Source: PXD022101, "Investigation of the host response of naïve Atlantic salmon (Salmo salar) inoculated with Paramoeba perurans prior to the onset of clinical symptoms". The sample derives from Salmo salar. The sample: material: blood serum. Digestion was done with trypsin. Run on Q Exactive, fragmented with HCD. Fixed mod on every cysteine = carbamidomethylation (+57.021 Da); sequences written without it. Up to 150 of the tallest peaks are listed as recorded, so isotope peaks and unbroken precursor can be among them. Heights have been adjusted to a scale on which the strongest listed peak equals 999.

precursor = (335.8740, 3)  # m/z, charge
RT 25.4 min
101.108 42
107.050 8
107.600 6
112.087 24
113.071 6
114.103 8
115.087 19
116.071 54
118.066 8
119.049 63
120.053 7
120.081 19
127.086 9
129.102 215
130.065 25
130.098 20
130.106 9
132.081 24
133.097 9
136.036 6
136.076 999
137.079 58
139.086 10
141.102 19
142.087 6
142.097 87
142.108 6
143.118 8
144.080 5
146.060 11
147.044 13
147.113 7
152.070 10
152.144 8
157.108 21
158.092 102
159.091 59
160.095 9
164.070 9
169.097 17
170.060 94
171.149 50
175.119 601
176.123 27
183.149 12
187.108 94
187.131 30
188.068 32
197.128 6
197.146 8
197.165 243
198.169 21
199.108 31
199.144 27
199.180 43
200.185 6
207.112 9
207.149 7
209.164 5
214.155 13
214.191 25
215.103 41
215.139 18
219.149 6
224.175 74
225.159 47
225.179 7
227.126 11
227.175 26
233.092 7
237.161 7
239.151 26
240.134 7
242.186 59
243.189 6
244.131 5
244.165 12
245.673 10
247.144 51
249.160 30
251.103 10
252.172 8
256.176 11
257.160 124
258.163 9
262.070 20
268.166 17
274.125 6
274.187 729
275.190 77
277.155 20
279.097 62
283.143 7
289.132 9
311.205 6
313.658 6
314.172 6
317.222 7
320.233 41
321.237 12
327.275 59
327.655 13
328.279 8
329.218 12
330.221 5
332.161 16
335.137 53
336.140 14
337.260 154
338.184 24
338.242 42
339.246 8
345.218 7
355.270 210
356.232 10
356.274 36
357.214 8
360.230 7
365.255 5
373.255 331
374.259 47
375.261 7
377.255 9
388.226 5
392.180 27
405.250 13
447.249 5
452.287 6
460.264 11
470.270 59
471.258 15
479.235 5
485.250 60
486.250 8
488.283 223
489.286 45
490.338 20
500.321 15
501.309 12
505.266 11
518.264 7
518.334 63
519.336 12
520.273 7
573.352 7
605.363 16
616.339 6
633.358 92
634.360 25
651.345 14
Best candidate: KLLYDVVR, probability 0.99
Molecular formula: C47H80N12O12
Error: -1.7 ppm
Matched intensity: 71%
Backbone bonds with an ion: 6 of 7
Species: Salmo salar
Measured neutral mass: 1004.600 Da
Residues whose order the peaks leave open: K1-L2
Ion assignments: {"175.12": "y1", "274.19": "y2", "373.26": "y3", "187.13": "y3++", "488.28": "y4", "651.35": "y5", "242.19": "b2", "355.27": "b3", "518.33": "b4", "633.36": "b5", "157.11": "y1-H2O", "158.09": "y1-NH3", "256.18": "y2-H2O", "257.16": "y2-NH3", "356.23": "y3-NH3", "470.27": "y4-H2O", "471.26": "y4-NH3", "224.18": "b2-H2O", "225.16": "b2-NH3", "338.24": "b3-NH3", "500.32": "b4-H2O", "501.31": "b4-NH3", "616.34": "b5-NH3", "101.11": "a1", "214.19": "a2", "327.28": "a3", "490.34": "a4", "605.36": "a5", "171.15": "VV-CO internal", "187.11": "DV-CO internal", "199.14": "VV internal", "199.18": "LL-CO internal", "215.10": "DV internal", "227.18": "LL internal", "249.16": "LY-CO internal", "251.10": "YD-CO internal", "277.16": "LY internal", "279.10": "YD internal", "314.17": "DVV internal", "392.18": "LYD internal", "505.27": "LLYD internal", "112.09": "R-NH3 immonium", "136.08": "Y immonium", "137.08": "Y immonium 13C", "176.12": "y1 13C", "200.19": "LL-CO internal 13C", "225.18": "b2-H2O 13C", "243.19": "b2 13C", "258.16": "y2-NH3 13C", "275.19": "y2 13C", "328.28": "a3 13C", "339.25": "b3-NH3 13C", "356.27": "b3 13C", "374.26": "y3 13C", "375.26": "y3 13C2", "489.29": "y4 13C", "519.34": "b4 13C", "634.36": "b5 13C"}